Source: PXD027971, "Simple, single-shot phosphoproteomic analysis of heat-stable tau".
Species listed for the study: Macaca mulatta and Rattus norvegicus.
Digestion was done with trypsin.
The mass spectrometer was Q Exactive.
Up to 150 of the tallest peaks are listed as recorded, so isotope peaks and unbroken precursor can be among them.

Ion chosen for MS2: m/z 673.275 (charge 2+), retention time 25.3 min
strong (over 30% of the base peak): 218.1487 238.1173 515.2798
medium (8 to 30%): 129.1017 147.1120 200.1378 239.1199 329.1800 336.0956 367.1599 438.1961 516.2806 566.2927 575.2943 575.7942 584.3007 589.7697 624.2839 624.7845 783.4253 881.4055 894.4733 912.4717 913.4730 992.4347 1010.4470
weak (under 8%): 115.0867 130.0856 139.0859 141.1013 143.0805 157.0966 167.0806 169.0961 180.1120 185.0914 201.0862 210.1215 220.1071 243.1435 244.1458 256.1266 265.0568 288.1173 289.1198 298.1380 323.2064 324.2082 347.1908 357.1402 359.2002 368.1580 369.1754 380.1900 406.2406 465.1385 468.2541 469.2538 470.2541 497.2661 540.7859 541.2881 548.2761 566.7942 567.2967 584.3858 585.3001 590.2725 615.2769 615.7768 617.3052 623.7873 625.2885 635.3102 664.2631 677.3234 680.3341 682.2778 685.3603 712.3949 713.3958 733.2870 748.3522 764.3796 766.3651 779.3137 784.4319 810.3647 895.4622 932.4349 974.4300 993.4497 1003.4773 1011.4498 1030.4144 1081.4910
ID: S(ph)PAEAKS(ph)PAEAK
Confidence in the match: secure
Bond coverage: 10 of 11
Protein match: Neurofilament heavy polypeptide (Nefh, P16884)
Species: Rattus norvegicus
Precursor neutral mass: 1344.535 Da
Residues whose order the peaks leave open: P8-A9
Peak identities:
147.11: y1
218.15: y2
347.19: y3
515.28: y5
682.28: y6
810.36: y7
881.41: y8
1010.45: y9
1081.49: y10
589.77: y11 2+
265.06: b2
336.10: b3
465.14: b4
664.26: b6
129.10: y1-H2O
130.09: y1-NH3
200.14: y2-H2O
329.18: y3-H2O
497.27: y5-H2O
584.30: y6-H3PO4
712.39: y7-H3PO4
783.43: y8-H3PO4
912.47: y9-H3PO4
992.43: y9-H2O
540.79: y11-H3PO4 2+
167.08: b2-H3PO4
238.12: b3-H3PO4
367.16: b4-H3PO4
438.20: b5-H3PO4
566.29: b6-H3PO4
733.29: b7-H3PO4
1030.41: b10-H3PO4
624.28: p-H3PO4 2+
141.10: int(PA-CO)
169.10: int(PA)
201.09: int(AE)
298.14: int(PAE)
369.18: int(PAEA)
239.12: b3-H3PO4 isotope
516.28: y5 isotope
541.29: y11-H3PO4 2+ isotope
567.30: b6-H3PO4 isotope
585.30: y6-H3PO4 isotope
590.27: y11 2+ isotope
624.78: p-H3PO4 2+ isotope
625.29: p-H3PO4 2+ 2nd isotope
713.40: y7-H3PO4 isotope
784.43: y8-H3PO4 isotope
913.47: y9-H3PO4 isotope
1011.45: y9 isotope